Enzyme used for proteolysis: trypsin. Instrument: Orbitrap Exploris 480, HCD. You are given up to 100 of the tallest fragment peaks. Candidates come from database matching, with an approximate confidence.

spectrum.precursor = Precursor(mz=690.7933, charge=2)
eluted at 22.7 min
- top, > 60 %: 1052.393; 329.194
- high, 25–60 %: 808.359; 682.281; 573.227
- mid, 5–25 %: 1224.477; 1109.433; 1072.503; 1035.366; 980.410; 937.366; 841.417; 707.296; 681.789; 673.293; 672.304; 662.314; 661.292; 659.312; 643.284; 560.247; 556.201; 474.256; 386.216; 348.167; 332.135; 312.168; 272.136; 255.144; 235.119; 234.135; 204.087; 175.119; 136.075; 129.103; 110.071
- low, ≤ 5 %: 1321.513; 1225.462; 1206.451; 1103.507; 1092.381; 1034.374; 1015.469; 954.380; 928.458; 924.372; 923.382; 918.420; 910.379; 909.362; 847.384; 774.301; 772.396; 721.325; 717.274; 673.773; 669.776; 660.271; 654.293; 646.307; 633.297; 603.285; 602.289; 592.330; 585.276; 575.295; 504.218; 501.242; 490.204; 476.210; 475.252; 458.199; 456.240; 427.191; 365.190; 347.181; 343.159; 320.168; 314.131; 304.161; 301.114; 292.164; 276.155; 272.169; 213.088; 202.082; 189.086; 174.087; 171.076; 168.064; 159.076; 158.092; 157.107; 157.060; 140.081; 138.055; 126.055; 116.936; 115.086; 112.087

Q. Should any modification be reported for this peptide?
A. No, nothing to report.

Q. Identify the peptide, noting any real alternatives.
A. RDGEDSGGYDGPR
Confidence in the match: high

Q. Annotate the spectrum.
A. 112.09 is R-NH3 immonium, 136.08 is Y immonium, 157.11 is y1-H2O, 158.09 is y1-NH3, 175.12 is y1, 202.08 is internal SGG, 255.14 is y2-NH3, 272.14 is b2, 272.17 is y2, 312.17 is y3-NH3, 329.19 is y3, 427.19 is y4-NH3, 458.20 is b4, 556.20 is b5-NH3, 573.23 is b5, 681.79 is precursor-H2O++, 682.28 is precursor-NH3++, 717.27 is b7, 721.33 is y7, 774.30 is b8, 808.36 is y8, 923.38 is y9, 937.37 is b9, 1034.37 is b10-H2O, 1035.37 is b10-NH3, 1052.39 is b10, 1092.38 is b11-NH3, 1224.48 is y12

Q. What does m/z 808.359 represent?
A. It is y8 at m/z 808.359: the last 8 residues (SGGYDGPR), charge 1+.

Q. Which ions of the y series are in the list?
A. y1, y2, y3, y7, y8, y9 and y12.

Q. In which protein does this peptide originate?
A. Protein disulfide-isomerase (pdia3, A0A8M1NXI0), residues 97 to 109.